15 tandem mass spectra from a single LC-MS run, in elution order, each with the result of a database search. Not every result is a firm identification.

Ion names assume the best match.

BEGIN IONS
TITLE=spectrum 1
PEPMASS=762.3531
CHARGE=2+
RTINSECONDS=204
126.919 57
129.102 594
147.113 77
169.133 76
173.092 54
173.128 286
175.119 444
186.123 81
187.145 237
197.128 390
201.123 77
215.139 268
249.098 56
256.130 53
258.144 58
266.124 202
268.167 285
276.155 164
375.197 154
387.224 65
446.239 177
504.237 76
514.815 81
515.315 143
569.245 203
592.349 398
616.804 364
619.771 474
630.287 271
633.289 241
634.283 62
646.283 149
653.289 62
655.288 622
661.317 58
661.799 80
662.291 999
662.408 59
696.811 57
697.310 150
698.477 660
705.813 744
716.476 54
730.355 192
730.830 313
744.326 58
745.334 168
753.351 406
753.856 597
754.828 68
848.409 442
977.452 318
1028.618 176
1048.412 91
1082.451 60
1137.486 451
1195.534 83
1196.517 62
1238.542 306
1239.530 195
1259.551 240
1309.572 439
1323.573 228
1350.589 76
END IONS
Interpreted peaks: y1 at 175.119; y3 at 375.197; y4 at 504.237; y5 at 633.289; y7 at 848.409; y8 at 977.452; y9 at 1137.486; y9++ at 569.245; y10 at 1238.542; y10++ at 619.771; y11 at 1309.572; y11++ at 655.288; y12++ at 705.813; b2 at 215.139; b4 at 387.224; y11-H2O++ at 646.283; y12-H2O++ at 696.811; b2-H2O at 197.128; b3-H2O at 268.167; a2 at 187.145; precursor-H2O++ at 753.351; internal-TA at 173.092; internal-KE at 258.144; precursor-H2O++ M+1 at 753.856
Best match: ITATC[Carbamidomethyl]ESKEEAER (prob. 0.99)
Formula: C60H102N18O26S; Monoisotopic mass: 1522.6933 Da; Observed mass: 1522.692 Da; Residues whose order the peaks leave open: S7-K8, A11-E12

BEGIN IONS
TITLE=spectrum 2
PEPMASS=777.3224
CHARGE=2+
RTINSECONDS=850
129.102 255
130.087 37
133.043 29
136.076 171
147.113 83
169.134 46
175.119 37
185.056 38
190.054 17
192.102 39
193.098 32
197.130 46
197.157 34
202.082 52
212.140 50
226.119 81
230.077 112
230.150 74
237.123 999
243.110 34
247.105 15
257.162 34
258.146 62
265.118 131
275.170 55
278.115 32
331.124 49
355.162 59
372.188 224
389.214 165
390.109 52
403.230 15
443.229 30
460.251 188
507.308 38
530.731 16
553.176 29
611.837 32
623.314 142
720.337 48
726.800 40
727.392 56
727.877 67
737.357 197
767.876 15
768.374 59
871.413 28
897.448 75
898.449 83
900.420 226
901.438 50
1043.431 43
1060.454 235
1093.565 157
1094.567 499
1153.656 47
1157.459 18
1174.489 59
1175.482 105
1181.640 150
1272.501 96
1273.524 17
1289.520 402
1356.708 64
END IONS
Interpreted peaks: y1 at 147.113; y2 at 275.170; y3 at 389.214; y4 at 460.251; y5 at 623.314; y6 at 737.357; y7 at 900.420; y8 at 1060.454; y8++ at 530.731; y9 at 1175.482; y10 at 1289.520; y11++ at 726.800; b2 at 265.118; y1-H2O at 129.102; y1-NH3 at 130.087; y2-H2O at 257.162; y2-NH3 at 258.146; y3-NH3 at 372.188; y4-NH3 at 443.229; y6-NH3 at 720.337; y8-NH3 at 1043.431; y10-NH3 at 1272.501; b2-H2O at 247.105; a2 at 237.123; internal-NN[Deamidated]-CO at 202.082; internal-NN[Deamidated] at 230.077; internal-NQ at 243.110; internal-YN at 278.115; internal-NN[Deamidated]C[Carbamidomethyl] at 390.109; imm. C(cam) at 133.043; imm. Y at 136.076
Best match: TYNN[Deamidated]C[Carbamidomethyl]YNYANQK (prob. 0.55); or TYN[Deamidated]NC[Carbamidomethyl]YNYANQK (prob. 0.45)
Observed mass: 1552.630 Da

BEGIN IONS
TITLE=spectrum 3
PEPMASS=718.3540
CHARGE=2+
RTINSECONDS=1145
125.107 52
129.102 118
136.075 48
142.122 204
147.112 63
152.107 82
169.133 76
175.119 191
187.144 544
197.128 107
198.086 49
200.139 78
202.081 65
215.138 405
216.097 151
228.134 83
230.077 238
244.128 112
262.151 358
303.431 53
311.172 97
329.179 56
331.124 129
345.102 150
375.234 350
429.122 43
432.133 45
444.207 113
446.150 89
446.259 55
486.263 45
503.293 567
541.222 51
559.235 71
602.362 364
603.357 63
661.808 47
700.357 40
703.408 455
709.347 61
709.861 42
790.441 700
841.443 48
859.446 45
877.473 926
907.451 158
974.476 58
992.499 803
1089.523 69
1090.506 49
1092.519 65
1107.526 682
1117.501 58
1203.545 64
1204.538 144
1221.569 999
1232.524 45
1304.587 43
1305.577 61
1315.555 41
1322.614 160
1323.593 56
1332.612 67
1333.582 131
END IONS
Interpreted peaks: y1 at 175.119; y2 at 262.151; y3 at 375.234; y4 at 503.293; y5 at 602.362; y6 at 703.408; y7 at 790.441; y8 at 877.473; y9 at 992.499; y10 at 1107.526; y11 at 1221.569; y12 at 1322.614; y12++ at 661.808; b2 at 215.138; b3 at 329.179; b4 at 444.207; b5 at 559.235; y4-NH3 at 486.263; y10-H2O at 1089.523; y10-NH3 at 1090.506; y11-NH3 at 1204.538; b2-H2O at 197.128; b3-H2O at 311.172; b5-H2O at 541.222; a2 at 187.144; precursor-H2O++ at 709.347; internal-TN-H2O at 198.086; internal-VQ-CO at 200.139; internal-ND-CO at 202.081; internal-TN at 216.097; internal-VQ at 228.134; internal-ND at 230.077; internal-TND at 331.124; internal-NDD at 345.102; internal-NDDS at 432.133; internal-TNDD at 446.150
Best match: LTNDDSSTVQLSR (prob. 0.99)
Formula: C57H98N18O25; Monoisotopic mass: 1434.6951 Da; Observed mass: 1434.693 Da; Residues whose order the peaks leave open: none

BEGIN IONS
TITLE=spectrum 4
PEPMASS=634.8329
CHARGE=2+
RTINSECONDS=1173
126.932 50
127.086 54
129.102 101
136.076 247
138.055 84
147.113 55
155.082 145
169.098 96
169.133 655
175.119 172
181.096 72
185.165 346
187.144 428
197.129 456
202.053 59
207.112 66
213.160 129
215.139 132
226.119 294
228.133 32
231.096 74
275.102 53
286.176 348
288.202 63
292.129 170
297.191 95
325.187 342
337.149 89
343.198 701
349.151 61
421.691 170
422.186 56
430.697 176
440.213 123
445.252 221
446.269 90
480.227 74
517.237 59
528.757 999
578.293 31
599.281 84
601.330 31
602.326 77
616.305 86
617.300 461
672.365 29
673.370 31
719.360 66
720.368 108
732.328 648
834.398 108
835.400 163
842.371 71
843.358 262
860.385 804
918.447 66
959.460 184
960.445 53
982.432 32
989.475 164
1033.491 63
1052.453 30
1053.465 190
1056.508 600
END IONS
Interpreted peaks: y1 at 175.119; y4 at 445.252; y6 at 617.300; y7 at 732.328; y8 at 860.385; y8++ at 430.697; y9 at 959.460; y9++ at 480.227; y10 at 1056.508; y10++ at 528.757; y11++ at 578.293; b2 at 213.160; y8-H2O at 842.371; y8-NH3 at 843.358; y8-H2O++ at 421.691; y8-NH3++ at 422.186; a2 at 185.165; internal-VP-CO at 169.133; internal-VP at 197.129; internal-VQ at 228.133; internal-PVQ at 325.187; internal-PVQN[Deamidated] at 440.213
Best match: IVPVQN[Deamidated]GDGNVR (prob. 0.99)
Formula: C53H89N17O19; Monoisotopic mass: 1267.6521 Da; Observed mass: 1267.651 Da; Residues whose order the peaks leave open: G7-D8, G9-V11

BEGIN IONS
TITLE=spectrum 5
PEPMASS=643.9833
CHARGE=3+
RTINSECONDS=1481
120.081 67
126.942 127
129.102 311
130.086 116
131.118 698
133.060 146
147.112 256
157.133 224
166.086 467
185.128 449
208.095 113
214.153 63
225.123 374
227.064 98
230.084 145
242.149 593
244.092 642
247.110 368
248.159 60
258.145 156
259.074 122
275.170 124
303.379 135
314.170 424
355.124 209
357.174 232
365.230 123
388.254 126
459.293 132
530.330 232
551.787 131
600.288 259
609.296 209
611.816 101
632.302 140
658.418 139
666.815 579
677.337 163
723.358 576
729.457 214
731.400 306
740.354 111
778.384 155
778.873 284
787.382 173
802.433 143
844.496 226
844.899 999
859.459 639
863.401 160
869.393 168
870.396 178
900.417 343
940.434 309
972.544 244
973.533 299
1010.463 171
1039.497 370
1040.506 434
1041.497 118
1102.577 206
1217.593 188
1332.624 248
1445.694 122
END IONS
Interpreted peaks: y1 at 147.112; y2 at 275.170; y3 at 388.254; y4 at 459.293; y5 at 530.330; y6 at 658.418; y7 at 729.457; y7++ at 365.230; y8 at 844.496; y9 at 973.533; y10 at 1102.577; y10++ at 551.787; y11 at 1217.593; y11++ at 609.296; y12 at 1332.624; y12++ at 666.815; y13 at 1445.694; y13++ at 723.358; y14++ at 787.382; y15++ at 844.899; b2 at 242.149; b3 at 357.174; y1-H2O at 129.102; y1-NH3 at 130.086; y2-NH3 at 258.145; y11-H2O++ at 600.288; y14-H2O++ at 778.384; y14-NH3++ at 778.873; y16-NH3++ at 900.417; b2-NH3 at 225.123; a2 at 214.153; internal-AL-CO at 157.133; internal-AL at 185.128; internal-QD at 244.092
Best match: LQDQLDDEEDAKAALQK (prob. 0.75); or none of these (prob. 0.25)
Observed mass: 1928.928 Da

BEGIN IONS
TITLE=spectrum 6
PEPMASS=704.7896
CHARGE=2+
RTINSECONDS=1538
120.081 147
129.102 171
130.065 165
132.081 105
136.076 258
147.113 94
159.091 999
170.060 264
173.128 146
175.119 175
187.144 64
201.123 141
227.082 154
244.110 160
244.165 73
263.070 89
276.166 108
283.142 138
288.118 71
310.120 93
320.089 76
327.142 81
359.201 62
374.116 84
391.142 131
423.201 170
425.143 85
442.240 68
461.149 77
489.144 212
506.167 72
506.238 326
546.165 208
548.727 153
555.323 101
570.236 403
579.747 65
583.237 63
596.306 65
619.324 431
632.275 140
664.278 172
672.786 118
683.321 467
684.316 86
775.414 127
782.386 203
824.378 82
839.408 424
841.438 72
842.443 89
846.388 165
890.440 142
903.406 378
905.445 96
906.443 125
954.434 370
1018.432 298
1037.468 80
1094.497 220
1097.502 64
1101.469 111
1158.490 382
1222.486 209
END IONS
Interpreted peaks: y1 at 175.119; y2 at 276.166; y4 at 570.236; y5 at 683.321; y6 at 846.388; y7 at 903.406; y8 at 1018.432; y9++ at 583.237; y10 at 1222.486; b2 at 244.110; b3 at 391.142; b4 at 506.167; y9-CH4SO at 1101.469; y10-CH4SO at 1158.490; b3-CH4SO at 327.142; precursor-CH4SO++ at 672.786; internal-GM[Oxidation]D at 320.089; imm. Y at 136.076; imm. W at 159.091
Best match: WGM[Oxidation]DGYIMM[Dioxidation]TR (prob. 0.60); or WGM[Oxidation]DGYIM[Dioxidation]MTR (prob. 0.25)
Observed mass: 1407.565 Da

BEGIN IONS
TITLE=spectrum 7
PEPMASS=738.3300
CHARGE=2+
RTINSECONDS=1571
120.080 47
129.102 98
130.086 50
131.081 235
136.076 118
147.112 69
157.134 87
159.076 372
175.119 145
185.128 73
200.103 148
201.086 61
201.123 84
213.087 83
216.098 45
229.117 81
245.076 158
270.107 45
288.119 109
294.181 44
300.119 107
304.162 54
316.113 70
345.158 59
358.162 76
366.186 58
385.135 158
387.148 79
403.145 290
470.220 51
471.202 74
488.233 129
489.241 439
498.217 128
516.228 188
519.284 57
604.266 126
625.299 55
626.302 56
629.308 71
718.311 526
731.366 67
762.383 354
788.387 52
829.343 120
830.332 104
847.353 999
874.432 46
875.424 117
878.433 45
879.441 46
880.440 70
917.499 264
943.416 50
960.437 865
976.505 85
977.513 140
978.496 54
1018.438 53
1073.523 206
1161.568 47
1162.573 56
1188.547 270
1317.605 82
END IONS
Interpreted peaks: y1 at 175.119; y2 at 304.162; y4 at 489.241; y5 at 604.266; y6 at 718.311; y7 at 847.353; y8 at 960.437; y9 at 1073.523; y10 at 1188.547; b2 at 159.076; b3 at 288.119; b4 at 403.145; b5 at 516.228; b6 at 629.308; y7-H2O at 829.343; y7-NH3 at 830.332; y8-NH3 at 943.416; b3-H2O at 270.107; b4-H2O at 385.135; b5-H2O at 498.217; a2 at 131.081; a5 at 488.233; internal-AE at 201.086; internal-DL-CO at 201.123; internal-DL at 229.117; internal-ED at 245.076; internal-AED at 316.113; internal-EDL at 358.162
Best match: SAEDLLENN[Deamidated]GQER (prob. 0.90)
Formula: C58H94N18O27; Monoisotopic mass: 1474.6536 Da; Observed mass: 1474.645 Da; Residues whose order the peaks leave open: S1-A2, G10-Q11

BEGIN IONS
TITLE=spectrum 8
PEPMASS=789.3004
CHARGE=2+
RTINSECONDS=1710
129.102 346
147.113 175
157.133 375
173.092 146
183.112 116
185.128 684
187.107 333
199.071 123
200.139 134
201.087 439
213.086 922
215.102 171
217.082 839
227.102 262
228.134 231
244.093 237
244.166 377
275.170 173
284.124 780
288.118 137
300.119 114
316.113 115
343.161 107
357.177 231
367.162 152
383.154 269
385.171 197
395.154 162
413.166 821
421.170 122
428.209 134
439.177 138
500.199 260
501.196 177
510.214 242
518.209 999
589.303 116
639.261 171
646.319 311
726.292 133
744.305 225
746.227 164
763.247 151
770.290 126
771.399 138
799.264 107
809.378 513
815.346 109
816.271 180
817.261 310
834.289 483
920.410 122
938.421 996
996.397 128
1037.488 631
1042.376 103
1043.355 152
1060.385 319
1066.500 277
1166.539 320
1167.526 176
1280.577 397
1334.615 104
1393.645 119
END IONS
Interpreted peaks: y5 at 518.209; y7 at 744.305; y8 at 815.346; b2 at 215.102; b5 at 501.196; b7 at 763.247; b8 at 834.289; b10 at 1060.385; y2-H2O at 217.082; y3-H2O at 288.118; y5-H2O at 500.199; y7-H2O at 726.292; b7-NH3 at 746.227; b8-CH4SO at 770.290; b8-H2O at 816.271; b8-NH3 at 817.261; b10-H2O at 1042.376; b10-NH3 at 1043.355; a2 at 187.107; internal-PDA at 284.124; internal-DAE at 316.113; internal-EPDA at 413.166; internal-PEPDAE at 639.261
Best match: DVGDNDM[Oxidation]APEPDAES (prob. 0.90)
Formula: C61H92N16O31S; Monoisotopic mass: 1576.5835 Da; Observed mass: 1576.586 Da; Residues whose order the peaks leave open: D1-V2, G3-N5, D6-M7, P9-E10, P11-S15

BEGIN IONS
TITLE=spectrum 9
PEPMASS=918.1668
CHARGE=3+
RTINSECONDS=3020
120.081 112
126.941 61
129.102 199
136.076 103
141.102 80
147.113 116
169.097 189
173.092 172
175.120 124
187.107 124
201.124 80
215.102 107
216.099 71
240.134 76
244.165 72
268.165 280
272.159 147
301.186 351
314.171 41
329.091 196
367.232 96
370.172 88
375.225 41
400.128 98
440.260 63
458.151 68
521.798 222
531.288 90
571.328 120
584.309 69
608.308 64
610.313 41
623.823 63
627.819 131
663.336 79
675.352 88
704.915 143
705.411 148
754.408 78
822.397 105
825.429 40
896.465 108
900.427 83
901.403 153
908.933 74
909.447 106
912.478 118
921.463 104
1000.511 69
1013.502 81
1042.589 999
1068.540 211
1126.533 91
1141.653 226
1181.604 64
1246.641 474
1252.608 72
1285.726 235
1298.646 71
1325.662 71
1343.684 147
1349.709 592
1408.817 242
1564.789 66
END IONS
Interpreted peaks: y1 at 147.113; y11 at 1042.589; y11++ at 521.798; y12 at 1141.653; y12++ at 571.328; y15 at 1408.817; y15++ at 704.915; b2 at 215.102; b3 at 314.171; b8 at 912.478; b13 at 1343.684; y1-H2O at 129.102; y2-NH3 at 201.124; y3-NH3 at 272.159; b11-H2O++ at 584.309; b12-H2O++ at 627.819; b13-H2O at 1325.662; b13-H2O++ at 663.336; a2 at 187.107; internal-APA at 240.134; internal-PAV at 268.165; internal-PAVV at 367.232; y15++ M+1 at 705.411
Best match: DVVEKNQVTTASAPAVVPSGDKIGVAAK selected as M+1 (prob. 0.90)
Formula: C119H203N33O41; Monoisotopic mass: 2750.4814 Da; Observed mass: 2751.479 Da (M+1 peak); Residues whose order the peaks leave open: D1-V2, E4-V8, T9-A13, P14-V16, P18-A27

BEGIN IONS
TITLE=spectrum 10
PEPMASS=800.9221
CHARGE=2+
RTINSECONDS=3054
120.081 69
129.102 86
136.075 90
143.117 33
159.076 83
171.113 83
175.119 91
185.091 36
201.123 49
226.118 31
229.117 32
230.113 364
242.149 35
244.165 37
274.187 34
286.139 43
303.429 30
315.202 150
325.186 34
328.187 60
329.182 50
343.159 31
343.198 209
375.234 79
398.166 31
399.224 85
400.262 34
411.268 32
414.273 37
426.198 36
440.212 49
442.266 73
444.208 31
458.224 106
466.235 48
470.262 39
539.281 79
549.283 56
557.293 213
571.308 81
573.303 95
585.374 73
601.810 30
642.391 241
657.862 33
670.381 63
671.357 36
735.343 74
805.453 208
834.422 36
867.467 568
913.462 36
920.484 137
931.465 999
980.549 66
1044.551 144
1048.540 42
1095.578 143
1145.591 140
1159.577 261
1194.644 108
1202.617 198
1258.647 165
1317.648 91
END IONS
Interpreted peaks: -
Best match: none found
Observed mass: 1599.830 Da

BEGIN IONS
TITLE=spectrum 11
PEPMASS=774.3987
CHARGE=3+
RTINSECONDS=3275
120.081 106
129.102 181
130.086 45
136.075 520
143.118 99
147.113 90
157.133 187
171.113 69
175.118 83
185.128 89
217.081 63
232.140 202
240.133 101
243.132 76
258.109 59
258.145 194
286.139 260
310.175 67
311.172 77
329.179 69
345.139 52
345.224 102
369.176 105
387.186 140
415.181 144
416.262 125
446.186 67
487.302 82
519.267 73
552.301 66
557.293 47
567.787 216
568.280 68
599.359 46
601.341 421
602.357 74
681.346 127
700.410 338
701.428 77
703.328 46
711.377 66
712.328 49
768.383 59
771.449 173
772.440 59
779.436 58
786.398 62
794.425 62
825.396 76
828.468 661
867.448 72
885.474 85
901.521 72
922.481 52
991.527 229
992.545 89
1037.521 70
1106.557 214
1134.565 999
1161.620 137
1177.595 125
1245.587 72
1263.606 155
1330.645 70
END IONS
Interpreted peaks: y1 at 175.118; y2 at 232.140; y3 at 345.224; y4 at 416.262; y5 at 487.302; y6 at 601.341; y7 at 700.410; y8 at 771.449; y9 at 828.468; y10 at 991.527; y11 at 1106.557; y12 at 1177.595; b2 at 185.128; b4 at 329.179; b6 at 557.293; b9 at 786.398; b10 at 885.474; b15 at 1330.645; b4-H2O at 311.172; b10-H2O at 867.448; a2 at 157.133; internal-IG-CO at 143.118; internal-IG at 171.113; internal-IGS-H2O at 240.133; internal-AAD at 258.109; internal-IGS at 258.145; internal-DATG at 345.139; internal-SIDA at 387.186; imm. Y at 136.075
Best match: AIGSIDATGVTSAADYGAVNAAIGR (prob. 0.75); or none of these (prob. 0.25)
Observed mass: 2320.174 Da

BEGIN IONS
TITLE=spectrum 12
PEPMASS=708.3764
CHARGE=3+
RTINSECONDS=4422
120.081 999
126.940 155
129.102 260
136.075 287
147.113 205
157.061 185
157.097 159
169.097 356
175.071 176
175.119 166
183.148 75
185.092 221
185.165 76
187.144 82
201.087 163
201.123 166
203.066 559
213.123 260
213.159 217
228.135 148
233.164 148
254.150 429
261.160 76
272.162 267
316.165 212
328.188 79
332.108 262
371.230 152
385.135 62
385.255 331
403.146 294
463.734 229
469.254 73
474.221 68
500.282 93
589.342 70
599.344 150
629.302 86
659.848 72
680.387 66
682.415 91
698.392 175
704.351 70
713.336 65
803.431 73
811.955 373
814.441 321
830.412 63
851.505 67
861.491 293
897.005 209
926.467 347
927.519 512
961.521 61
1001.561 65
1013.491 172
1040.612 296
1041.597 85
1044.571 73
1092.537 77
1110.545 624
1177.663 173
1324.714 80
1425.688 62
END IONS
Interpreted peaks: y1 at 147.113; y7 at 926.467; y7++ at 463.734; y8 at 1013.491; y9 at 1110.545; y10++ at 629.302; y12 at 1425.688; b3 at 272.162; b4 at 371.230; b6 at 599.344; y1-H2O at 129.102; y9-H2O at 1092.537; y12-H2O++ at 704.351; b3-H2O at 254.150; b7-H2O at 680.387; internal-PAF at 316.165; internal-VLD at 328.188; imm. F at 120.081; imm. Y at 136.075
Best match: GTIVLDVPAFPSPTYEW[Trp->Kynurenin]VK (prob. 0.80); or none of these (prob. 0.20)
Observed mass: 2122.107 Da

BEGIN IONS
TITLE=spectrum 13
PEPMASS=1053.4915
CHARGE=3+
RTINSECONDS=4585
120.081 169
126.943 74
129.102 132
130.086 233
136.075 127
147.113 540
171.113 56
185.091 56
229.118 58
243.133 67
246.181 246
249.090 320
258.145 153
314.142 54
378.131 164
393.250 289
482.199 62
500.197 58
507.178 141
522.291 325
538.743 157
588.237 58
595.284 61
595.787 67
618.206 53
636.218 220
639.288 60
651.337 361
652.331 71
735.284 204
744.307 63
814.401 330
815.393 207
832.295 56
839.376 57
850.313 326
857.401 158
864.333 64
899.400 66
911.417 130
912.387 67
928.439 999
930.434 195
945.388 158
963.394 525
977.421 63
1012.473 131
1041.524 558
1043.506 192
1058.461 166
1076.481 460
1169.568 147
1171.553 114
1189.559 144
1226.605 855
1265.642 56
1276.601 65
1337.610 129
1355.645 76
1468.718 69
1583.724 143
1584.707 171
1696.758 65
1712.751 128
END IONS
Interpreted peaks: y1 at 147.113; y2 at 246.181; y3 at 393.250; y4 at 522.291; y5 at 651.337; y6 at 814.401; y7 at 928.439; y8 at 1041.524; y9 at 1169.568; y10 at 1226.605; y12 at 1468.718; y13 at 1583.724; y14 at 1712.751; b3 at 378.131; b4 at 507.178; b5 at 636.218; b6 at 735.284; b7 at 850.313; b8 at 963.394; b9 at 1076.481; b10 at 1189.559; b11 at 1276.601; y1-H2O at 129.102; y1-NH3 at 130.086; y7-NH3 at 911.417; b5-H2O at 618.206; b7-H2O at 832.295; b8-CH4SO at 899.400; b8-H2O at 945.388; b9-H2O at 1058.461; b10-H2O at 1171.553; internal-GL at 171.113; internal-EV at 229.118; internal-LE at 243.133; internal-LSG at 258.145; imm. F at 120.081; imm. Y at 136.075
Best match: M[Oxidation]SE[Methyl]EEVDLLLSGLEDNQGQINYEEFVK (prob. 0.70); or M[Oxidation]SEE[Methyl]EVDLLLSGLEDNQGQINYEEFVK (prob. 0.05); or none of these (prob. 0.25)
Observed mass: 3157.453 Da

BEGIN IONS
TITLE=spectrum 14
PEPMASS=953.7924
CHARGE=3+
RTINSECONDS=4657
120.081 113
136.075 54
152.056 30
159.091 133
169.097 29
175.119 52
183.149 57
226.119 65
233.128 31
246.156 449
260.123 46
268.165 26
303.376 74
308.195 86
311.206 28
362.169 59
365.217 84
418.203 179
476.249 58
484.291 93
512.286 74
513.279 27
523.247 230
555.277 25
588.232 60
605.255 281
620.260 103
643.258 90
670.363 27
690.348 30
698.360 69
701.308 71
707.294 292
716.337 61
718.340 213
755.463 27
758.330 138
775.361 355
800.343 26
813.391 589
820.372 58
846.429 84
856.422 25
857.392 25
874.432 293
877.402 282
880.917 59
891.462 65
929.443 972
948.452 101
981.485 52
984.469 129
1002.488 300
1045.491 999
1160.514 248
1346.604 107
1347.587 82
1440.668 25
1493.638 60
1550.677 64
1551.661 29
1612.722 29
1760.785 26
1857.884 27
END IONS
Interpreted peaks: y1 at 175.119; y2 at 246.156; y4 at 418.203; y6 at 620.260; y7 at 707.294; y8 at 820.372; y9 at 877.402; y11 at 1045.491; y11++ at 523.247; y12 at 1160.514; y13 at 1346.604; y15 at 1550.677; y17++ at 880.917; y18 at 1857.884; y18++ at 929.443; b3 at 362.169; b5 at 605.255; b6 at 718.340; b7 at 775.361; b8 at 874.432; b9 at 1002.488; b5-NH3 at 588.232; b6-NH3 at 701.308; b7-NH3 at 758.330; b8-H2O at 856.422; b8-NH3 at 857.392; b9-H2O at 984.469; a6 at 690.348; internal-PA at 169.097; internal-QP at 226.119; internal-PLG at 268.165; internal-PPL at 308.195; internal-PPLG at 365.217; internal-PPLGF at 512.286; internal-PLGFWD at 716.337; imm. F at 120.081; imm. W at 159.091
Best match: AFE[Methyl]NELGVQPPLGFWDPAGLSSDGDAR (prob. 0.65); or none of these (prob. 0.35)
Observed mass: 2858.355 Da

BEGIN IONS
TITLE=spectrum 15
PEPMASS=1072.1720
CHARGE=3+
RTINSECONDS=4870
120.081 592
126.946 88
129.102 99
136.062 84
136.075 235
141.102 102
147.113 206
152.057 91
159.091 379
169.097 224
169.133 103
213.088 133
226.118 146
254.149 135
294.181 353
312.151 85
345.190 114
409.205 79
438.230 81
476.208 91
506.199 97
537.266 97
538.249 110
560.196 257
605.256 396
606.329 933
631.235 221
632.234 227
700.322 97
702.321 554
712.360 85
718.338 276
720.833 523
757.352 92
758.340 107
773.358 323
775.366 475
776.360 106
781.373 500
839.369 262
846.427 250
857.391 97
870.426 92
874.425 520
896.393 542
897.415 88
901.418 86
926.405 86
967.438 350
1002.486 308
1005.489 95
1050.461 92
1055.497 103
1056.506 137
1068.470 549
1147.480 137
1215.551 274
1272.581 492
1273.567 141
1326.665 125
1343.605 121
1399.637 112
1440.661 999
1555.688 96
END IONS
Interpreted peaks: y1 at 147.113; y2 at 294.181; y3 at 409.205; y4 at 538.249; y7 at 781.373; y8 at 896.393; y9 at 967.438; y10 at 1068.470; y11 at 1215.551; y12 at 1272.581; y13 at 1343.605; y14 at 1440.661; y14++ at 720.833; y15 at 1555.688; b4 at 476.208; b5 at 605.256; b6 at 718.338; b7 at 775.366; b8 at 874.425; b9 at 1002.486; b13 at 1326.665; y1-H2O at 129.102; y10-H2O at 1050.461; b6-H2O at 700.322; b7-H2O at 757.352; b7-NH3 at 758.340; b8-NH3 at 857.391; b10-NH3 at 1056.506; a8 at 846.427; internal-AP-CO at 141.102; internal-AP at 169.097; internal-DP at 213.088; internal-PAG at 226.118; internal-PVG at 254.149; internal-GFWD at 506.199; internal-PVGFWD at 702.321; imm. F at 120.081; imm. W at 159.091
Best match: AFE[Methyl]NELGVQAPVGFWDPAGFTADGSVEDFK (prob. 0.55); or AFENE[Methyl]LGVQAPVGFWDPAGFTADGSVEDFK (prob. 0.30); or none of these (prob. 0.15)
Observed mass: 3213.494 Da

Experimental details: Digestion was done with trypsin. Fragmentation method: HCD.